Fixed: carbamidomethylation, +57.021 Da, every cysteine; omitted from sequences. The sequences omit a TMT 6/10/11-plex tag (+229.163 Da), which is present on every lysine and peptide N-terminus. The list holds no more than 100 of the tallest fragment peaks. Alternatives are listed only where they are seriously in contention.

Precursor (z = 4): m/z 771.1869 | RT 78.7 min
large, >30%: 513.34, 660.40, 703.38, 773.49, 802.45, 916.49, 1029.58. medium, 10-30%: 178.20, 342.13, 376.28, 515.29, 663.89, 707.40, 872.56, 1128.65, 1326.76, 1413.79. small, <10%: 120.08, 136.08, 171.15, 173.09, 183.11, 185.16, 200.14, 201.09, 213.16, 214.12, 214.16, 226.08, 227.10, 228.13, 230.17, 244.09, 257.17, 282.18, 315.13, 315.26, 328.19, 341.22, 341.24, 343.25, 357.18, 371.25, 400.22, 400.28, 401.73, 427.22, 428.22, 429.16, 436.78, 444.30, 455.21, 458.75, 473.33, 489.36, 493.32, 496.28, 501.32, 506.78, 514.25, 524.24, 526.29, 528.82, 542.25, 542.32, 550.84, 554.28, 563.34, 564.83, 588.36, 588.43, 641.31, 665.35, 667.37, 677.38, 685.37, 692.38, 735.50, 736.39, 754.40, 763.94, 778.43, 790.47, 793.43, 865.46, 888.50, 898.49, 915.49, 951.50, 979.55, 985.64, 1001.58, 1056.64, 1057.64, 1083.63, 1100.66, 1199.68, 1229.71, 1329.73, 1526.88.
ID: LTGSDVNLVAENLLSPEDIVLFHK - very high
Formula: C134[13C]8H231N31[15N]2O42
Calculated mass: 3080.7163 Da
Mass error: +0.7 ppm
Backbone bonds with an ion: 21 of 23
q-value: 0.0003
Source protein: Low-density lipoprotein receptor (Ldlr, P35951)
Residues: 634-657
Species: Mus musculus
Order not shown by the fragments: E11-L13
Fragment matches: 376.28 -> y1, 513.34 -> y2, 257.17 -> y2++, 660.40 -> y3, 773.49 -> y4, 872.56 -> y5, 436.78 -> y5++, 985.64 -> y6, 493.32 -> y6++, 1100.66 -> y7, 550.84 -> y7++, 1229.71 -> y8, 1326.76 -> y9, 663.89 -> y9++, 1413.79 -> y10, 707.40 -> y10++, 1526.88 -> y11, 763.94 -> y11++, 1083.63 -> y17++, 343.25 -> b1, 444.30 -> b2, 501.32 -> b3, 588.36 -> b4, 703.38 -> b5, 802.45 -> b6, 916.49 -> b7, 1029.58 -> b8, 1128.65 -> b9, 1199.68 -> b10, 685.37 -> b5-H2O, 898.49 -> b7-H2O, 315.26 -> a1, 473.33 -> a3, 888.50 -> a7, 1001.58 -> a8, 173.09 -> int. AE-CO, 185.16 -> int. LV-CO, 200.14 -> int. NL-CO, 201.09 -> int. AE, 213.16 -> int. LV, 214.12 -> int. VN, 226.08 -> int. EN-H2O, 227.10 -> int. PE, 228.13 -> int. NL, 244.09 -> int. EN, 315.13 -> int. AEN, 328.19 -> int. DIV, 341.22 -> int. NLL, 342.13 -> int. PED, 357.18 -> int. ENL, 427.22 -> int. LSPE, 428.22 -> int. AENL, 429.16 -> int. SPED, 455.21 -> int. PEDI, 554.28 -> int. PEDIV, 667.37 -> int. PEDIVL, 120.08 -> imm. F, 230.17 -> cleaved tag

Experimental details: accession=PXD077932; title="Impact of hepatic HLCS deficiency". The origin of the sample is Mus musculus. The sample: run type: fraction series; material: liver; genotype: Hlcs floxed; time: 24 h fasted; tmt mix: eGFP-injected control and iCre-injected Hlcs liver knockout; fraction: 9. enzyme=trypsin. These are HCD spectra acquired on Orbitrap Fusion Lumos.